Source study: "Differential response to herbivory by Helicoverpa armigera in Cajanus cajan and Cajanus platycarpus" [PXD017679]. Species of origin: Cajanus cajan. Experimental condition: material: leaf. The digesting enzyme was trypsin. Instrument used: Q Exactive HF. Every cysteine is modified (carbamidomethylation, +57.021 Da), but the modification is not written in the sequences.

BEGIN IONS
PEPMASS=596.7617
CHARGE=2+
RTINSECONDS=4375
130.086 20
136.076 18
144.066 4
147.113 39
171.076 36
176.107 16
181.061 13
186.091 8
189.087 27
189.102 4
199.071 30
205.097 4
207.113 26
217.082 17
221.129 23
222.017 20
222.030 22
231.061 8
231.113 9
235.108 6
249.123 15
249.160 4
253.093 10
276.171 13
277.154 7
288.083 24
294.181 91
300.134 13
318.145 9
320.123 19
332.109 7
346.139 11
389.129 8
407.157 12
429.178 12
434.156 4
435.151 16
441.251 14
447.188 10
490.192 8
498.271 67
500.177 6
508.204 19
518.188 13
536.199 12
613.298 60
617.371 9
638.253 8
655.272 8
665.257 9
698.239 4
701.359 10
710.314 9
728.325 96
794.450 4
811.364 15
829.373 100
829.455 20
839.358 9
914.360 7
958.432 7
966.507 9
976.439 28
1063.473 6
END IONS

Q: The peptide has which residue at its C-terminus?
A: Lysine, written K.

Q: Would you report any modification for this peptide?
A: No reportable modification.

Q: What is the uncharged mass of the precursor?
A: 1191.509 Da, which is the difference m/z − 1.00728 multiplied by 2.

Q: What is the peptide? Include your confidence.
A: {"ESFTDDGFFK": "99%"}

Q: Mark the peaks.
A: [(130.086, "y1-NH3"), (147.113, "y1"), (189.087, "a2"), (199.071, "b2-H2O"), (205.097, "int(GF)"), (207.113, "int(SF-CO)"), (217.082, "b2"), (221.129, "int(FT-CO)"), (231.061, "int(DD)"), (231.113, "int(FT-H2O)"), (235.108, "int(SF)"), (249.123, "int(FT)"), (276.171, "y2-H2O"), (277.154, "y2-NH3"), (288.083, "int(DDG)"), (294.181, "y2"), (320.123, "int(DGF)"), (332.109, "int(TDD)"), (346.139, "b3-H2O"), (389.129, "int(TDDG)"), (435.151, "int(DDGF)"), (441.251, "y3"), (447.188, "b4-H2O"), (498.271, "y4"), (613.298, "y5"), (710.314, "y6-H2O"), (728.325, "y6"), (811.364, "y7-H2O"), (829.373, "y7"), (958.432, "y8-H2O"), (976.439, "y8"), (1063.473, "y9")]

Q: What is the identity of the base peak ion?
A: m/z 829.373: y7, the last 7 residues (TDDGFFK), charge 1+.

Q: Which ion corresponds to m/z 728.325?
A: The peak at m/z 728.325 is the ion y6, which here means the last 6 residues (DDGFFK), charge 1+.

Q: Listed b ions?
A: b2.

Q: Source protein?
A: Malonate--CoA ligase (KK1_000358, A0A151SHA8), residues 469 to 478.